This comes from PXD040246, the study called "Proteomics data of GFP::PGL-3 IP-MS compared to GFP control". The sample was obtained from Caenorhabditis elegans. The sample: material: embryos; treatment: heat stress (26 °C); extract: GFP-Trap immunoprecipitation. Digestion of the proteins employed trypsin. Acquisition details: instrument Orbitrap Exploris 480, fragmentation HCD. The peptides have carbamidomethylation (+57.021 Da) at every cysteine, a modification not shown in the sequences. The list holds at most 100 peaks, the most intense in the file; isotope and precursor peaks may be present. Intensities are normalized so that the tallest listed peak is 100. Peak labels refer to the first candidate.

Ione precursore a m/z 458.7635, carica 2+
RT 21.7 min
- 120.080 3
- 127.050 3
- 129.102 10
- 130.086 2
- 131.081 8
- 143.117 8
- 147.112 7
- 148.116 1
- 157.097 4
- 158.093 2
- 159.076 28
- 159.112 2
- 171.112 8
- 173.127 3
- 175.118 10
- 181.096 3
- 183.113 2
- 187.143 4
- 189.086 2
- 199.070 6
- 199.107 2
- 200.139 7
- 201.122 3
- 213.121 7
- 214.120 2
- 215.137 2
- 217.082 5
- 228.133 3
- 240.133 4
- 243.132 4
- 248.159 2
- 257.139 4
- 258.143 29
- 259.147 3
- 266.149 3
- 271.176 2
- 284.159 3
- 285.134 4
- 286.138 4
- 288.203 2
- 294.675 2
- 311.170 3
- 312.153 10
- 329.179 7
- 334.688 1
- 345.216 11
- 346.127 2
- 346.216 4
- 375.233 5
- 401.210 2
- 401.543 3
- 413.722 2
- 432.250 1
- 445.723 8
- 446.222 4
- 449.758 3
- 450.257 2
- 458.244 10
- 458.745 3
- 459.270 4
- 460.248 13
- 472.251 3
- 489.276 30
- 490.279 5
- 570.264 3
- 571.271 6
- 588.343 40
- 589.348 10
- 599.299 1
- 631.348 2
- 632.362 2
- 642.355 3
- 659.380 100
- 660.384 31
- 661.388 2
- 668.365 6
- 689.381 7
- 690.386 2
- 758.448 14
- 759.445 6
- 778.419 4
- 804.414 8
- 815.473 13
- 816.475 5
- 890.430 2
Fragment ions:
- internal GV-CO, 129.102
- a2, 131.081
- internal VA-CO, 143.117
- internal GV, 157.097
- y1-NH3, 158.093
- b2, 159.076
- internal VA, 171.112
- internal SL-CO, 173.127
- y1, 175.118
- internal SL-H2O, 183.113
- internal SL, 201.122
- internal GVA, 228.133
- b3-H2O, 240.133
- b3, 258.143
- b3 M+1, 259.147
- y2-NH3, 271.176
- y2, 288.203
- y5^2+, 294.675
- b4-H2O, 311.170
- b4, 329.179
- y3, 375.233
- p-H2O^2+, 449.758
- p-H2O^2+ M+1, 450.257
- y4-NH3, 472.251
- y4, 489.276
- y4 M+1, 490.279
- y5, 588.343
- y5 M+1, 589.348
- y6-NH3, 642.355
- y6, 659.380
- y6 M+1, 660.384
- y6 M+2, 661.388
- y7, 758.448
- y7 M+1, 759.445
- y8, 815.473
- y8 M+1, 816.475
Peptide call: TGVAVNSLR
How sure: very high, 99%
Mods: none; Calculated monoisotopic mass: 915.5138 Da; Matched intensity: 68%; Bonds covered: 8 of 8; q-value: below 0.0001; Taxon: Caenorhabditis elegans